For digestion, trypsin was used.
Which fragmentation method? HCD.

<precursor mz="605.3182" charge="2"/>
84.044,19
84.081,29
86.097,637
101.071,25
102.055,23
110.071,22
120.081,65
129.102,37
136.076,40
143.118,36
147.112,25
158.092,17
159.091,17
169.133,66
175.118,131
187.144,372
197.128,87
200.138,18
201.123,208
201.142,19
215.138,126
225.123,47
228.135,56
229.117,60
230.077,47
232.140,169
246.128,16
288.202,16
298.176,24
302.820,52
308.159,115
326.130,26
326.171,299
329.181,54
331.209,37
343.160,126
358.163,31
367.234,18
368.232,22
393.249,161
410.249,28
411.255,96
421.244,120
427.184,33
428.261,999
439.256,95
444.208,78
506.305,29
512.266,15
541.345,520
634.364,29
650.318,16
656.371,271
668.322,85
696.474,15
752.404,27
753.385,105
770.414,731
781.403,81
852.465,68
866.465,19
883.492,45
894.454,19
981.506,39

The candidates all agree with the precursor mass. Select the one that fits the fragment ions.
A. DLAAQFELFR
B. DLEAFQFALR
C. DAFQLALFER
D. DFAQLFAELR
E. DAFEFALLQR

B

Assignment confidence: 95%
Peak assignments:
84.044: immonium E-H2O
86.097: immonium L/I
101.071: immonium Q
102.055: immonium E
120.081: immonium F
158.092: y1-NH3
175.118: y1
201.123: a2
229.117: b2
288.202: y2
358.163: b3
506.305: y4
634.364: y5
852.465: y7
981.506: y8